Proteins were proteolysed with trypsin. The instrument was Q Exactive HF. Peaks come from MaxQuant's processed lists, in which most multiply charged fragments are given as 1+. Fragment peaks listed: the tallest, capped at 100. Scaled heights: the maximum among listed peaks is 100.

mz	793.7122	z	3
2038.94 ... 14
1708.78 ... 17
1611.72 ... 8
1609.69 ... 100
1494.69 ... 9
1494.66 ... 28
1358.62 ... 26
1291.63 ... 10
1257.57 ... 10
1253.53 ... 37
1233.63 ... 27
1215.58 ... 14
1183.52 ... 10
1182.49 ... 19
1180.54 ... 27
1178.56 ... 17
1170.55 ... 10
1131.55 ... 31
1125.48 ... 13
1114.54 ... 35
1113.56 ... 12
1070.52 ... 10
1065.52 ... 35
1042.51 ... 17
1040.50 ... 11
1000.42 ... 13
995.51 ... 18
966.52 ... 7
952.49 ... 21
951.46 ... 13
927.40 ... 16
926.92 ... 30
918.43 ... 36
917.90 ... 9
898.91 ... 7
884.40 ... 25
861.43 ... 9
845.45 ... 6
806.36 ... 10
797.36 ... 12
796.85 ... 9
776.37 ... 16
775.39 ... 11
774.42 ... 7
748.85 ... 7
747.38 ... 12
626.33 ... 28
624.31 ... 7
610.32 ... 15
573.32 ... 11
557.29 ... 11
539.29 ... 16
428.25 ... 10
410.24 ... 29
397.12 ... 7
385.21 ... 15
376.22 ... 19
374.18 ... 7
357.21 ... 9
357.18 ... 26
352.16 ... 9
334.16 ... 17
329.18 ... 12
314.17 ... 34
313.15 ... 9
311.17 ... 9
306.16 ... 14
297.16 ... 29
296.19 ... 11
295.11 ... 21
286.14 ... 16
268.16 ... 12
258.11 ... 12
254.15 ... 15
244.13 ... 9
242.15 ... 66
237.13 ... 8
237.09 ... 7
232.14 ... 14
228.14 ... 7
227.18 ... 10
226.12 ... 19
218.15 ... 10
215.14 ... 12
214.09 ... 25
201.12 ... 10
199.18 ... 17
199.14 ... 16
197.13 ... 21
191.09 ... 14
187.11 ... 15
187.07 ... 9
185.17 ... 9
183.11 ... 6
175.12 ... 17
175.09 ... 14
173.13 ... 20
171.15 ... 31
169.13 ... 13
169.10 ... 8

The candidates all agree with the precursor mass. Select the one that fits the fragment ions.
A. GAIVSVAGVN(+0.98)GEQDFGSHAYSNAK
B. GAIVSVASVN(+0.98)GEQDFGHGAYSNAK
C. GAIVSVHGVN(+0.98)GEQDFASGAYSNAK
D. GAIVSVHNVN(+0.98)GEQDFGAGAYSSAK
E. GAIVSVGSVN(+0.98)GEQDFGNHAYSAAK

Answer E: GAIVSVGSVN(+0.98)GEQDFGNHAYSAAK.

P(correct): 98%
Ion assignments: 218.15 (y2+), 376.22 (y4+), 539.29 (y5+), 610.32 (y6+), 747.38 (y7+), 861.43 (y8+), 918.43 (y9+), 1065.52 (y10+), 1180.54 (y11+), 1494.66 (y14+), 1609.69 (y15+), 1708.78 (y16+), 926.92 (y18++), 2038.94 (y20+), 242.15 (b3+), 428.25 (b5+), 201.12 (y2-NH3+), 297.16 (y6-NH3++), 796.85 (y15-NH3++), 917.90 (y18-H2O++), 410.24 (b5-H2O+), 226.12 (int(SVG-H2O)), 244.13 (int(SVG))